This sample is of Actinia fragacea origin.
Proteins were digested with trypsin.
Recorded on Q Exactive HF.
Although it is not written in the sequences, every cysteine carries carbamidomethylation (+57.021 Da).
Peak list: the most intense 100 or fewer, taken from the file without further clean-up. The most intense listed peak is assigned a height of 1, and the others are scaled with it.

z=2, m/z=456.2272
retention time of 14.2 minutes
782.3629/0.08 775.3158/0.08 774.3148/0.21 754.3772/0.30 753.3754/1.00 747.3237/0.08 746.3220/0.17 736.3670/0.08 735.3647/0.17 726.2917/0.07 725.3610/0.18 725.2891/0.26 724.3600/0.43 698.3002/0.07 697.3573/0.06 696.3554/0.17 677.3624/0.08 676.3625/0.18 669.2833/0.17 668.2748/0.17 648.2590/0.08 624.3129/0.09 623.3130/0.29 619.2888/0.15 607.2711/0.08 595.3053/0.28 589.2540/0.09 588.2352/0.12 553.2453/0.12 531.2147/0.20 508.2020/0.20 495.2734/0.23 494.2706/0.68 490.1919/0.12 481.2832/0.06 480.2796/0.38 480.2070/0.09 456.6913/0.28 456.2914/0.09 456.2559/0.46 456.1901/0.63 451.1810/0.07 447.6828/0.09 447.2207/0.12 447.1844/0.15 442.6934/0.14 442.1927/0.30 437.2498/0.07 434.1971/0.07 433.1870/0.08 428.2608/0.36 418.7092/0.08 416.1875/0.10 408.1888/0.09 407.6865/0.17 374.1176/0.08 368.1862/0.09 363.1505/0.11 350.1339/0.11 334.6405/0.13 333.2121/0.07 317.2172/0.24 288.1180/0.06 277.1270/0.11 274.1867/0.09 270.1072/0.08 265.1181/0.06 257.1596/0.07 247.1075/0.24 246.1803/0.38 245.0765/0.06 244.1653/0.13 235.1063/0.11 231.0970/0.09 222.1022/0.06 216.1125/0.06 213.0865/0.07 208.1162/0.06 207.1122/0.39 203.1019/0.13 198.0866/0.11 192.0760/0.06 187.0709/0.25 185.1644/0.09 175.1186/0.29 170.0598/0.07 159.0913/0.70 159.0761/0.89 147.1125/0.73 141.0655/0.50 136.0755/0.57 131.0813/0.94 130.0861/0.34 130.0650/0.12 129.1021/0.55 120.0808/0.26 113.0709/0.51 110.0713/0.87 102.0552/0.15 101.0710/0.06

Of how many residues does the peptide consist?
9 amino acid residues.

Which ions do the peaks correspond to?
147.1125 y1 +K; 246.1803 y2 +V; 317.2172 y3 +A; 480.2796 y4 +Y; 595.3053 y5 +D; 696.3554 y6 +T; 753.3754 y7 +G; 159.0761 b2 +GT; 129.1021 y1-H2O; 130.0861 y1-NH3; 735.3647 y7-H2O; 368.1862 y7-H2O²⁺; 418.7092 y8-H2O²⁺; 141.0655 b2-H2O; 198.0866 b3-H2O; 648.2590 b7-H2O; 131.0813 a2; 447.2207 p-H2O²⁺; 350.1339 int DYA; 451.1810 int TDYA; 136.0755 imm(Y); 481.2832 y4+i; 697.3573 y6+i; 736.3670 y7-H2O+i; 754.3772 y7+i

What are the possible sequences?
1. GTGTDYAVK 0.99

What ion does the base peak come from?
Assignment for m/z 753.3754: y7, i.e. the last 7 residues (GTDYAVK), charge 1+.